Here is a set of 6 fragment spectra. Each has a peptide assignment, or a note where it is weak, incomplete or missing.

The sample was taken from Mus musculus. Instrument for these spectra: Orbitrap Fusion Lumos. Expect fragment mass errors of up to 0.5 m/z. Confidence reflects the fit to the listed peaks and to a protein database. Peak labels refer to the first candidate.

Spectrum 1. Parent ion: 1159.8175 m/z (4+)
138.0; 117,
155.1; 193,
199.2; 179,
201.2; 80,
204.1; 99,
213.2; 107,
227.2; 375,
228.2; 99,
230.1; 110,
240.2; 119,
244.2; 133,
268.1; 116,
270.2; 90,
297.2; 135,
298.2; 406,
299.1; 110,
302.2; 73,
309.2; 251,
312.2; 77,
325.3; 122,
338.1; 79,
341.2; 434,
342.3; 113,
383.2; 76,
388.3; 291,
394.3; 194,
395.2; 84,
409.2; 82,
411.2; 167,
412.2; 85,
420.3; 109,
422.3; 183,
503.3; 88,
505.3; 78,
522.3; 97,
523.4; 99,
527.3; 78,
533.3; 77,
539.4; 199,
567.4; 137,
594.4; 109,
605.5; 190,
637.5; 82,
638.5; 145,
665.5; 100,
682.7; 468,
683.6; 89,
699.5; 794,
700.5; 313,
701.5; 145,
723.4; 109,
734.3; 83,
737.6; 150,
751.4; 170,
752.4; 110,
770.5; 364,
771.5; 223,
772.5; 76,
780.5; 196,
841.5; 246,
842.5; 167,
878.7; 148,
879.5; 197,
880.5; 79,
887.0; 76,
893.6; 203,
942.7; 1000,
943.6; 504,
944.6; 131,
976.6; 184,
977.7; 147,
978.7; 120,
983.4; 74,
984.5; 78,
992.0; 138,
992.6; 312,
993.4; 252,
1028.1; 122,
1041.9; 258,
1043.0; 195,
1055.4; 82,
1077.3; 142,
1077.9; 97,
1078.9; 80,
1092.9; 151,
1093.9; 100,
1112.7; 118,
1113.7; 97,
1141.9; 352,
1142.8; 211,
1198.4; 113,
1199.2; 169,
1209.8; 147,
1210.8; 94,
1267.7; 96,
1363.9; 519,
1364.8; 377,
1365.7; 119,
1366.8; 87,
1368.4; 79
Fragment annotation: {"213.2": "b2-NH3", "227.2": "y2-NH3", "230.1": "b2", "244.2": "y2", "383.2": "a3", "388.3": "y4", "411.2": "b3", "503.3": "y5", "522.3": "b4-H2O", "605.5": "y13(2+)", "682.7": "y15(2+)", "699.5": "y7", "700.5": "y7+i", "770.5": "y8", "771.5": "y8+i", "841.5": "y9", "842.5": "y9+i", "878.7": "b16(2+)", "893.6": "b17-H3PO4(2+)", "942.7": "y10", "943.6": "y10+i", "976.6": "b9-H3PO4", "1028.1": "b20-H3PO4(2+)", "1077.3": "b20(2+)", "1092.9": "b21-H3PO4(2+)", "1112.7": "y12", "1113.7": "y12+i", "1141.9": "b21(2+)", "1198.4": "b22(2+)", "1209.8": "y13", "1210.8": "y13+i", "1363.9": "y15", "1364.8": "y15+i"}
Leading candidate: TQT(ph)EGPRHSEEGLGPVQVVAEIPDQPEALQPGPGITAAPVDSGPK
Est. probability: 75%
Alternatives: TQTEGPRHS(ph)EEGLGPVQVVAEIPDQPEALQPGPGITAAPVDSGPK 15%
Positional isomers that this scan does not fully resolve.

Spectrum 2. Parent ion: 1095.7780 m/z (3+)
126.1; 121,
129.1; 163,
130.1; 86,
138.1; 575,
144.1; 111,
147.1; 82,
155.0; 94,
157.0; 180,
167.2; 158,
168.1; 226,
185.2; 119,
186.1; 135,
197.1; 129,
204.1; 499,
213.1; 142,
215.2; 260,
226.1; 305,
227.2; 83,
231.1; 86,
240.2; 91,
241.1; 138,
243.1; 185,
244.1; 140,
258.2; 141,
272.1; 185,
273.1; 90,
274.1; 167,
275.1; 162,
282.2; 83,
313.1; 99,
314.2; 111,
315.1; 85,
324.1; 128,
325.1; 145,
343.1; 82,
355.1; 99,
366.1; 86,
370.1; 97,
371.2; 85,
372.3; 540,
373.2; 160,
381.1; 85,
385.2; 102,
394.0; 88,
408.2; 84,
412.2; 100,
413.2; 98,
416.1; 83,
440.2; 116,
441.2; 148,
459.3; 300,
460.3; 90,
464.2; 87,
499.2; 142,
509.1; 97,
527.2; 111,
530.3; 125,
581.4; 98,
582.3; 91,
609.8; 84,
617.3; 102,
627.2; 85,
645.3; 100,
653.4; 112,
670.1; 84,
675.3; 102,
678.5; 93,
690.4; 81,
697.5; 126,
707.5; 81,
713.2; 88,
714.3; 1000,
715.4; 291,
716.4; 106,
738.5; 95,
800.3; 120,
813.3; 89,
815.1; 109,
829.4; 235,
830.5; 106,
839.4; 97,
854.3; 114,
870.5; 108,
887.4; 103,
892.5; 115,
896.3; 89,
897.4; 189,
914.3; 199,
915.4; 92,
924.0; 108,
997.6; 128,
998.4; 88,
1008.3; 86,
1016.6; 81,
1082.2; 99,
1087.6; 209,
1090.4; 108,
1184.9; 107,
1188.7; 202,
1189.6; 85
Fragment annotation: none made
Leading candidate: unidentified

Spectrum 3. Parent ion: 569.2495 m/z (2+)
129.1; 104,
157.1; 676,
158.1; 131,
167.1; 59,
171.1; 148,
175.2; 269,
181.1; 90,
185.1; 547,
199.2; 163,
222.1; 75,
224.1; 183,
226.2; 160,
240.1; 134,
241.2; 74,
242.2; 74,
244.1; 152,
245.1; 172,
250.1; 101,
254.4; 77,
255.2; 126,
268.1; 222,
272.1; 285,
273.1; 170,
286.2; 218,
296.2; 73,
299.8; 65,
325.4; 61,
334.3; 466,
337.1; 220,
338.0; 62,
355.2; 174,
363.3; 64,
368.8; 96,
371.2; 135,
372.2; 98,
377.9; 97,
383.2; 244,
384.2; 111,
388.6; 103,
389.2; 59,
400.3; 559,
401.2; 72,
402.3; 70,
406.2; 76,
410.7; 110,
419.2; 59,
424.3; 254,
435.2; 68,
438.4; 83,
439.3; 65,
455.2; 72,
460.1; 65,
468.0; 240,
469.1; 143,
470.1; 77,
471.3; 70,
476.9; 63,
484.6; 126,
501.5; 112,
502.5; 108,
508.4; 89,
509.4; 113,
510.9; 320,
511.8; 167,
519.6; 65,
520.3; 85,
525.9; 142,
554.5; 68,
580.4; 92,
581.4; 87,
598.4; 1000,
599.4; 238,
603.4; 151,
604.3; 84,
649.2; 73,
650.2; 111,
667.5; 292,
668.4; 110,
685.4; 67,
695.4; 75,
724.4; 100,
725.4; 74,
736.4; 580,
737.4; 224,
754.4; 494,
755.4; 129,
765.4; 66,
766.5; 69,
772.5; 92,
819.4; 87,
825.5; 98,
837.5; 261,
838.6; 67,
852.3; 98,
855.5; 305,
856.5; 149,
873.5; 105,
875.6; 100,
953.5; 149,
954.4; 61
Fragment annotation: {"157.1": "a2", "167.1": "b2-H2O", "175.2": "y1", "185.1": "b2", "268.1": "b3-H2O", "286.2": "b3", "299.8": "y5(2+)", "334.3": "y6-H3PO4(2+)", "355.2": "b4-H2O", "383.2": "y3-NH3 or y6(2+)", "400.3": "y3", "401.2": "y3+i", "476.9": "y9-H3PO4(2+)", "501.5": "y4", "520.3": "prec-H3PO4(2+)", "525.9": "y9(2+)", "580.4": "y5-H2O", "598.4": "y5", "599.4": "y5+i", "667.5": "y6-H3PO4", "668.4": "y6-H3PO4+i", "754.4": "y7-H3PO4", "755.4": "y7-H3PO4+i", "765.4": "y6", "852.3": "y7", "855.5": "y8-H3PO4", "856.5": "y8-H3PO4+i", "953.5": "y8", "954.4": "y8+i"}
Leading candidate: SPTSS(ph)PTPQR
Est. probability: 70%
Alternatives: SPTS(ph)SPTPQR 20%
Positional isomers that this scan does not fully resolve.

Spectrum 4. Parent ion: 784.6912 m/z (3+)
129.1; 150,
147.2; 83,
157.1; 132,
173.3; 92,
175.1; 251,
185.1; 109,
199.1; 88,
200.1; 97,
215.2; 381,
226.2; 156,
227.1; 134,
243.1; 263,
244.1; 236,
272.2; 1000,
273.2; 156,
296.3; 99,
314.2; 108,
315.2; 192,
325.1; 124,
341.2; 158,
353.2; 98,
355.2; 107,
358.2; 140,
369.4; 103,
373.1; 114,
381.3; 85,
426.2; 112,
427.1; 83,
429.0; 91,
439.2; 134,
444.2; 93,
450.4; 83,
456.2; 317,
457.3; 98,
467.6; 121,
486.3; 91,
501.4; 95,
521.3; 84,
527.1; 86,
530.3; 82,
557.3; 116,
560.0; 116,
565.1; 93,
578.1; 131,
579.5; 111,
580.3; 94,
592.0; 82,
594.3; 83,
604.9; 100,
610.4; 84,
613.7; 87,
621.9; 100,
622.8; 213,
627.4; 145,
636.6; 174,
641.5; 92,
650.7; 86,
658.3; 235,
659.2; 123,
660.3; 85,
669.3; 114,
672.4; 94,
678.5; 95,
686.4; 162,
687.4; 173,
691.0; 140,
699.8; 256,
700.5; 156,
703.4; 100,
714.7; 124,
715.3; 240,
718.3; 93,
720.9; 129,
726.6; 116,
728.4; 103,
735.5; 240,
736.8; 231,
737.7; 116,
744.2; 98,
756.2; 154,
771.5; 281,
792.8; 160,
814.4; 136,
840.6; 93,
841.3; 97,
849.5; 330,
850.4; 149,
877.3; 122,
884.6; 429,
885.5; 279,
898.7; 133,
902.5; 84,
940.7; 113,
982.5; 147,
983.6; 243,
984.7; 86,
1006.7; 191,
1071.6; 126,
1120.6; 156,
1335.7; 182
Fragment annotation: {"157.1": "y1-H2O", "175.1": "y1", "215.2": "a2", "243.1": "b2", "272.2": "y2", "341.2": "y3-H3PO4", "358.2": "b3", "439.2": "y3", "456.2": "y4-H3PO4", "457.3": "y4-H3PO4+i", "486.3": "b4", "557.3": "b5", "636.6": "b11(2+)", "658.3": "y6-H3PO4", "659.2": "y6-H3PO4+i", "669.3": "y5", "756.2": "y6", "849.5": "y15-H3PO4(2+) or y14(2+)", "884.6": "y8-H3PO4", "885.5": "y8-H3PO4+i", "898.7": "y15(2+)", "982.5": "y8", "983.6": "y9-H3PO4", "984.7": "y9-H3PO4+i"}
Leading candidate: IEDQAPQHSQHVLLSDDS(ph)PR
Est. probability: 99%
Precursor error: -1.1 ppm
Explained intensity: 37%
Bond coverage: 11 of 19
Stretches of unproven order: I1-E2, P6-H11

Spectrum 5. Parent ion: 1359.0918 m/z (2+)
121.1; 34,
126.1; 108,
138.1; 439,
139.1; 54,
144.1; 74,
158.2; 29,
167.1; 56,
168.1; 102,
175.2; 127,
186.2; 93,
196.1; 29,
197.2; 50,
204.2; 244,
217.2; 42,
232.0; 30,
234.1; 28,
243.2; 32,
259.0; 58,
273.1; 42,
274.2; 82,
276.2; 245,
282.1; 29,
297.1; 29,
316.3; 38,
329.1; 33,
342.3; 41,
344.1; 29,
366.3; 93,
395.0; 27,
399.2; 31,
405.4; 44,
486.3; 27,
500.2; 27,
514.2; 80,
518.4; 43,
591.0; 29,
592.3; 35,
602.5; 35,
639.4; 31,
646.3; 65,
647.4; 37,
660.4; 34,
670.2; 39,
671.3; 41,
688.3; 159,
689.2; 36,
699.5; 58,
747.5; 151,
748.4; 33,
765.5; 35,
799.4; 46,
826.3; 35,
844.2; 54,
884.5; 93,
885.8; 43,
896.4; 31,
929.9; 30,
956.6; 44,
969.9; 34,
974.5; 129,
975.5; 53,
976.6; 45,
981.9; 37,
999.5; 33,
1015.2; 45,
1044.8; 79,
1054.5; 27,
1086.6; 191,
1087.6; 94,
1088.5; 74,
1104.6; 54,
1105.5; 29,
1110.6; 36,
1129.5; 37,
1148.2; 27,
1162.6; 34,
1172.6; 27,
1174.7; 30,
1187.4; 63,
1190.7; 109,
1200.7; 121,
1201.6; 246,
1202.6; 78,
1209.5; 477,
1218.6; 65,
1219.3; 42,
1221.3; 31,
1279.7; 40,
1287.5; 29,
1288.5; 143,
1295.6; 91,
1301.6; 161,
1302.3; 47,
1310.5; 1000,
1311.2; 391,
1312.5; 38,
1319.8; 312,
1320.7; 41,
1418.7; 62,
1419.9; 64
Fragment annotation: {"158.2": "y1-NH3", "175.2": "y1 or a2", "276.2": "y2", "316.3": "b3", "405.4": "y3", "514.2": "b5-H2O", "518.4": "y4", "646.3": "y6", "671.3": "b6-NH3", "688.3": "b6", "689.2": "b6+i", "747.5": "y7", "748.4": "y7+i", "974.5": "y10-H2O", "1086.6": "b10", "1087.6": "b10+i", "1104.6": "y11-NH3", "1105.5": "y11-NH3+i", "1172.6": "b23-H3PO4(2+)", "1190.7": "y12-H3PO4", "1201.6": "b11", "1202.6": "b11+i", "1209.5": "y23-H3PO4(2+)", "1288.5": "y12", "1310.5": "prec-H3PO4(2+)", "1319.8": "y13-H3PO4", "1320.7": "y13-H3PO4+i", "1418.7": "y14-H3PO4"}
Leading candidate: SDISERPSVDDVES(ph)ETGSTGALETR
Est. probability: 65%
Alternatives: SDISERPSVDDVESETGS(ph)TGALETR 20%; SDISERPSVDDVESET(ph)GSTGALETR 10%
Positional isomers that this scan does not fully resolve.

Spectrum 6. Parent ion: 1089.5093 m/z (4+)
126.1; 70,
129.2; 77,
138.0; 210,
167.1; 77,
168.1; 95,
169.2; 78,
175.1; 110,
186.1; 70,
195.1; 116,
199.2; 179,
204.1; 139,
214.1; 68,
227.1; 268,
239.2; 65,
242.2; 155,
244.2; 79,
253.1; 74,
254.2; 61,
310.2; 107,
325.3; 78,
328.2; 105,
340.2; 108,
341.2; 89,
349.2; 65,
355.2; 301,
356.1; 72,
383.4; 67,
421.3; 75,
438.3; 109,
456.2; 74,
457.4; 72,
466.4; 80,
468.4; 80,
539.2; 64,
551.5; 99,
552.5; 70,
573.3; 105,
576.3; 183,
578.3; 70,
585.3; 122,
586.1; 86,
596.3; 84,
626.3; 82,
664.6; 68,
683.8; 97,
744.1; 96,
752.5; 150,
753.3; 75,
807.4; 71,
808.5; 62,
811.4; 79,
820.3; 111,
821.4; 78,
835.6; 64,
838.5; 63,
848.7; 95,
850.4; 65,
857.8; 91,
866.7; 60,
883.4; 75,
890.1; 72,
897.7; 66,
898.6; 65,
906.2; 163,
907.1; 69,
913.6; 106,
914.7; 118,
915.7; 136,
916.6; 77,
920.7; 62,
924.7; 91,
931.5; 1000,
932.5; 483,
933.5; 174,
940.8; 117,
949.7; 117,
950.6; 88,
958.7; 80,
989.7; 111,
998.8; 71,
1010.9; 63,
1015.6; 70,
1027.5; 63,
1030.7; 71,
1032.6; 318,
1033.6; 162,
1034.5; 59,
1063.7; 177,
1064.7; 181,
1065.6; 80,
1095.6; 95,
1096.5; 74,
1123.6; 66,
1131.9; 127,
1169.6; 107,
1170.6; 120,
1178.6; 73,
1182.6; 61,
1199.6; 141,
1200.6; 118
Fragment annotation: {"175.1": "y1", "199.2": "a2", "227.1": "b2", "355.2": "b3", "356.1": "b3+i", "468.4": "b4", "551.5": "b5-H2O", "585.3": "y12(2+)", "811.4": "b7", "848.7": "b24(3+)", "913.6": "y10-H2O", "931.5": "y10", "932.5": "y10+i", "1032.6": "y11", "1033.6": "y11+i", "1063.7": "b9", "1131.9": "b21(2+)", "1169.6": "y12"}
Leading candidate: LLQLTLEHDPHDSLGHGPVSDPSPLS(ph)S(ph)PVHTPSGQAASSAR
Est. probability: 50%
Alternatives: LLQLTLEHDPHDSLGHGPVSDPS(ph)PLSS(ph)PVHTPSGQAASSAR 30%; LLQLTLEHDPHDSLGHGPVSDPS(ph)PLS(ph)SPVHTPSGQAASSAR 10%
Positional isomers that this scan does not fully resolve.